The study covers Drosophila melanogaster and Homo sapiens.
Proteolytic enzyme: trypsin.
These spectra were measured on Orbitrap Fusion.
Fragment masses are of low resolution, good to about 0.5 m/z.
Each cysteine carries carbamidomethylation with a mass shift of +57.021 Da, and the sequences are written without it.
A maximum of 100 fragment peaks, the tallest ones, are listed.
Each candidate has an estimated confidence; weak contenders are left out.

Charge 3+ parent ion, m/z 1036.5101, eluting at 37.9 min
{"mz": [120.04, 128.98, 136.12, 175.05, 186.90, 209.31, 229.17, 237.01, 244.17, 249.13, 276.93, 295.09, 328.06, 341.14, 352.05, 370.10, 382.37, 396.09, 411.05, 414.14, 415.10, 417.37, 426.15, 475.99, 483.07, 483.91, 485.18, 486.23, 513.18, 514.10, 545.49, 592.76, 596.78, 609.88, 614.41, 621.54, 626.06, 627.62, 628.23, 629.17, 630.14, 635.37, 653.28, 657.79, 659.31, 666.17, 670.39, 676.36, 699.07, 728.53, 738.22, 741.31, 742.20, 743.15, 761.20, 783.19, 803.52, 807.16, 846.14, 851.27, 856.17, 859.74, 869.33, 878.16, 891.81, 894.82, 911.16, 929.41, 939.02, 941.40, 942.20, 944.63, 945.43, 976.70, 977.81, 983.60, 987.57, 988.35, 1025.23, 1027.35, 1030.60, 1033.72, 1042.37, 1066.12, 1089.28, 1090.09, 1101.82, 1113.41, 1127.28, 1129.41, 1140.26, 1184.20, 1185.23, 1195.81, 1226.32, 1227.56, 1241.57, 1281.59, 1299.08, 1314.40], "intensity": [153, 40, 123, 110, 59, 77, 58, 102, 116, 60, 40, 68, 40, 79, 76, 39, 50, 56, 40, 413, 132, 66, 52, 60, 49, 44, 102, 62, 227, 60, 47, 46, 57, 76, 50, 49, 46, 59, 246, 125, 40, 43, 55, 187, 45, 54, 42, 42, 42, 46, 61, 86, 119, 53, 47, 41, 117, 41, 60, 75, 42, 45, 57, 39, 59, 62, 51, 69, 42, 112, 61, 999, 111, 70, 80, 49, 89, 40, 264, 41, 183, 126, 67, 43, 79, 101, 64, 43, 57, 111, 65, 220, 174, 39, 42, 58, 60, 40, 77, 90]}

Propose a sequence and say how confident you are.
FEHVDISTIIAYLMCPKDESEINNIR [99%]

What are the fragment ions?
y1+	175.05
y11++	657.79
y13++	803.52
y15++	941.40
y17++	1033.72
y18++	1090.09
y20++	1184.20
y24+++	944.63
y25+++	987.57
b3+	414.14
b4+	513.18
b5+	628.23
b6+	741.31
b8+	929.41
b9+	1042.37
b3-H2O+	396.09
a2+	249.13
a4+	485.18
p-H2O+++	1030.60
imm. F	120.04
imm. Y	136.12
b3+ 13C	415.10
b4+ 13C	514.10
b5+ 13C	629.17